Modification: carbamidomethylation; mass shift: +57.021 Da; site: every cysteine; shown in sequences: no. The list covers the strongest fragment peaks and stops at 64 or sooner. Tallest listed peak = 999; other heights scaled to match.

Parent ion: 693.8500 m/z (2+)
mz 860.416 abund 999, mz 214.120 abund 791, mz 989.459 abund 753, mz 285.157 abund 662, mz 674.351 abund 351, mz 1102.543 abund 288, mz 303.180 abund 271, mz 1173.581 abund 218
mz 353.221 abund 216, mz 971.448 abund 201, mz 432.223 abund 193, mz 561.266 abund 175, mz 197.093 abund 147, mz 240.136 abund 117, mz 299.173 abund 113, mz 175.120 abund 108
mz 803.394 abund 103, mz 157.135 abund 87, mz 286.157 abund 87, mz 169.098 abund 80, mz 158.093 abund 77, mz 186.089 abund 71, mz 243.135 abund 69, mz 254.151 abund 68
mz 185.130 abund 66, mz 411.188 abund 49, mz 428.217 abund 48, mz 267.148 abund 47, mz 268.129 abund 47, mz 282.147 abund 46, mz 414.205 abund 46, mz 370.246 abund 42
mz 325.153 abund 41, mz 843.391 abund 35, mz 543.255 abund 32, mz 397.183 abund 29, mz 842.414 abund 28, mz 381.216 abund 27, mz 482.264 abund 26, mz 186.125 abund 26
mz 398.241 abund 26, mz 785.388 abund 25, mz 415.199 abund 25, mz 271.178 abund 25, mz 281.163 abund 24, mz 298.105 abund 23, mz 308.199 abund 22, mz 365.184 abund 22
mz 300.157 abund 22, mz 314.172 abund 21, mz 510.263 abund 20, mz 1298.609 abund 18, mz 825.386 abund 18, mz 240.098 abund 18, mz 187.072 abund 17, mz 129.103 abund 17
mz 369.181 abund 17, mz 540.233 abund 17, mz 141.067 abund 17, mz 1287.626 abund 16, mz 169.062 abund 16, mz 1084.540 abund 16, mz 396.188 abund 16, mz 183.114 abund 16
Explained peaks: 157.14 is int AL-CO | 158.09 is y1-NH3 | 169.06 is int EG-H2O | 175.12 is y1 | 185.13 is int AL | 186.09 is int NA | 186.13 is a2 | 187.07 is int EG | 197.09 is b2-NH3 | 214.12 is b2 | 243.14 is int LE | 267.15 is b3-H2O | 268.13 is b3-NH3 | 282.15 is int LEG-H2O | 285.16 is b3 | 299.17 is int NAL | 300.16 is int LEG | 303.18 is y2 | 314.17 is int ALE | 370.25 is a4 | 381.22 is b4-NH3 | 398.24 is b4 | 415.20 is y3-NH3 | 428.22 is int NALE | 432.22 is y3 | 510.26 is b5-NH3 | 543.26 is y4-H2O | 561.27 is y4 | 674.35 is y5 | 785.39 is y6-H2O | 803.39 is y6 | 843.39 is y7-NH3 | 860.42 is y7 | 971.45 is y8-H2O | 989.46 is y8 | 1084.54 is y9-H2O | 1102.54 is y9 | 1173.58 is y10 | 1287.63 is y11
Potential peptides:
#1 VNALEGELEEQR: very strong, 99%
Modified residues: none; Formula: C57H95N17O23; Matched intensity: 86%; Bonds covered: 11 of 11; Source protein: Huntingtin-interacting protein 1-related protein (HIP1R, O75146); Protein positions: 388-399; Protein's organism: Homo sapiens; Stretches of unproven order: none

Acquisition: This sample is of Homo sapiens origin. Fragmentation | HCD.